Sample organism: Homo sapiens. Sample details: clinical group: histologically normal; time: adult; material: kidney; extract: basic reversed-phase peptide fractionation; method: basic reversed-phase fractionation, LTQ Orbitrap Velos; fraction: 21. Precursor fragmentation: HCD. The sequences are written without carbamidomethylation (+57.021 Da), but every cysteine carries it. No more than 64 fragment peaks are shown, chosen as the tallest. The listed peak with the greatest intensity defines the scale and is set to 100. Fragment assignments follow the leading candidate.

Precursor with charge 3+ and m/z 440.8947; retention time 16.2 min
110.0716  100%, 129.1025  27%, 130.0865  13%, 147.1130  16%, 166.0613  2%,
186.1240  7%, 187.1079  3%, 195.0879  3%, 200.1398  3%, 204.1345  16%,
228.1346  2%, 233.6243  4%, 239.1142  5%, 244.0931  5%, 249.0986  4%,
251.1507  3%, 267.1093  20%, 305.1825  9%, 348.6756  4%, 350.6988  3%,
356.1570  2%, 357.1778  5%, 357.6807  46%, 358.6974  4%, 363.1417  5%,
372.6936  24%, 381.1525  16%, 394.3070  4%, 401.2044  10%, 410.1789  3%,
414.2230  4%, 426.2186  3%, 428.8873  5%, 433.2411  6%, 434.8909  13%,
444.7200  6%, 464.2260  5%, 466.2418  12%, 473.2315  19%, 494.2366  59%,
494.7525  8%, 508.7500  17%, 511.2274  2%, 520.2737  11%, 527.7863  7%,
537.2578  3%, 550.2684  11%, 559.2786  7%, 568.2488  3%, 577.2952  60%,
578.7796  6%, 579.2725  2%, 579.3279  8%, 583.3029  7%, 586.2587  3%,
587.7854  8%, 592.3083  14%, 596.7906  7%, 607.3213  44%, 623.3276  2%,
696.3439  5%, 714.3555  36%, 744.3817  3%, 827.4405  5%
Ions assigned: 147.1130 [y(1)], 204.1345 [y(2)], 305.1825 [y(3)], 433.2411 [y(5)], 520.2737 [y(6)], 577.2952 [y(7)], 714.3555 [y(8)], 357.6807 [y(8)(2+)], 827.4405 [y(9)], 414.2230 [y(9)(2+)], 527.7863 [y(11)(2+)], 592.3083 [y(12)(2+)], 267.1093 [b(2)], 381.1525 [b(3)], 494.2366 [b(4)], 607.3213 [b(5)], 744.3817 [b(6)], 372.6936 [b(6)(2+)], 401.2044 [b(7)(2+)], 444.7200 [b(8)(2+)], 473.2315 [b(9)(2+)], 508.7500 [b(10)(2+)], 559.2786 [b(11)(2+)], 587.7854 [b(12)(2+)], 129.1025 [y(1)-H2O], 130.0865 [y(1)-NH3], 186.1240 [y(2)-H2O], 187.1079 [y(2)-NH3], 696.3439 [y(8)-H2O], 348.6756 [y(8)-H2O(2+)], 583.3029 [y(12)-H2O(2+)], 249.0986 [b(2)-H2O], 363.1417 [b(3)-H2O], 464.2260 [b(9)-H2O(2+)], 550.2684 [b(11)-H2O(2+)], 578.7796 [b(12)-H2O(2+)], 579.2725 [b(12)-NH3(2+)], 239.1142 [a(2)], 466.2418 [a(4)], 579.3279 [a(5)], 434.8909 [p-H2O(3+)], 195.0879 [int HG], 200.1398 [int NI-CO], 228.1346 [int NI], 244.0931 [int EN], 251.1507 [int IH], 357.1778 [int ENI], 110.0716 [immonium H]
Peptide candidates: {"HENIIHGSGATGK": "confident, 99%"}
Modifications: none
Chemical formula: C55H89N19O19
Share of listed intensity explained: 93%
Backbone bonds with an ion: 12 of 12
Protein's organism: Homo sapiens
Neutral mass: 1319.662 Da